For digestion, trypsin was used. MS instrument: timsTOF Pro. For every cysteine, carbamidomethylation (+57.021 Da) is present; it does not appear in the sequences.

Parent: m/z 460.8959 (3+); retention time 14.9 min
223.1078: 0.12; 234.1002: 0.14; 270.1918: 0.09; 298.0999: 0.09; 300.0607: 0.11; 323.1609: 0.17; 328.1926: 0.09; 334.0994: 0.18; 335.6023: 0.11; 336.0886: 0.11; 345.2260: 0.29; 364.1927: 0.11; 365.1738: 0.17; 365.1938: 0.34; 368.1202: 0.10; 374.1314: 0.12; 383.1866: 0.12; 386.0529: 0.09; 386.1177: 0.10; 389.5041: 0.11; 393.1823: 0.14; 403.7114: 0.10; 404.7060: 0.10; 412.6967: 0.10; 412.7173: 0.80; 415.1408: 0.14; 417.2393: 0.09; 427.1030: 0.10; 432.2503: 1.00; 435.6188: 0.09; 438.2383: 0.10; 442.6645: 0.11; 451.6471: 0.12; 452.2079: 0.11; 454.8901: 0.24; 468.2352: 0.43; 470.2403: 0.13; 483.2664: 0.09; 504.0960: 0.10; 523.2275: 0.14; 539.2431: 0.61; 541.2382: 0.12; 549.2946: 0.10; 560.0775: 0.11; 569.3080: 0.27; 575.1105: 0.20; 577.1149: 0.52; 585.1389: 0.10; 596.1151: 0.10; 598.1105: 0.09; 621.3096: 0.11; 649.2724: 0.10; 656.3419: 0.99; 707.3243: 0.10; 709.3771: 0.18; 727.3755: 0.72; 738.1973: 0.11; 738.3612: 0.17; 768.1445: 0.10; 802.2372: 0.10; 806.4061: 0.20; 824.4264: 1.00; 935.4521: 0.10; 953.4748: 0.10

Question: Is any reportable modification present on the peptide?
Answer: None.

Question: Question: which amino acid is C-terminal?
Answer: Arginine [R].

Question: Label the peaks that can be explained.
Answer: 345.2260 y3, 432.2503 y4, 569.3080 y5, 656.3419 y6, 727.3755 y7, 364.1927 y7 2+, 824.4264 y8, 412.7173 y8 2+, 953.4748 y9, 328.1926 y3-NH3, 709.3771 y7-H2O, 806.4061 y8-H2O, 403.7114 y8-H2O 2+, 935.4521 y9-H2O, 468.2352 y9-H2O 2+, 298.0999 b3-NH3, 539.2431 b5-H2O, 707.3243 b7-H2O, 454.8901 precursor-H2O 3+, 393.1823 internal PASH

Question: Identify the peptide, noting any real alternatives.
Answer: QEGLEPASHSGIR
Posterior probability: 99%
Also possible: n/a

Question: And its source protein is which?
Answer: Hexosyltransferase (B3GNT3, A4IFK5), residues 306 to 318.

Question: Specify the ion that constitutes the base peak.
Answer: At m/z 824.4264 the ion is y8, which denotes the last 8 residues (PASHSGIR), charge 1+.

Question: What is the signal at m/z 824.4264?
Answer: m/z 824.4264 represents y8, namely the last 8 residues (PASHSGIR), charge 1+.

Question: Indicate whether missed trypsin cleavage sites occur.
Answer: None were missed.